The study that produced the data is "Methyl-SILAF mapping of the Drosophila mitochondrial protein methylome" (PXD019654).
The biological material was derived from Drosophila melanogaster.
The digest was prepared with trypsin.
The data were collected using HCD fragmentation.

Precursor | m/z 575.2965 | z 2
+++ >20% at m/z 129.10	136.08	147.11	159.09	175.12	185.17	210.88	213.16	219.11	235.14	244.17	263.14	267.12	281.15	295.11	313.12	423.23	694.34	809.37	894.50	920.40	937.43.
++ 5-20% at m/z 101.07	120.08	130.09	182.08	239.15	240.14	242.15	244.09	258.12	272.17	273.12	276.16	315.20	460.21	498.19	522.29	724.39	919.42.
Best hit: VLQDGDVFEK
Confidence: 0.99
Chemical formula: C51H80N12O18
Calculated mass: 1148.5714 Da
Matched intensity: 40%
Bonds covered: 7 of 9
From protein: Oxygen-dependent coproporphyrinogen-III oxidase (Coprox, Q9V3D2)
Species: Drosophila melanogaster
Neutral mass: 1148.578 Da
Assignments: 147.11: y1; 276.16: y2; 423.23: y3; 522.29: y4; 694.34: y6; 809.37: y7; 937.43: y8; 213.16: b2; 129.10: y1-H2O; 130.09: y1-NH3; 919.42: y8-H2O; 920.40: y8-NH3; 460.21: y8-H2O 2+; 185.17: a2; 101.07: Q immonium; 120.08: F immonium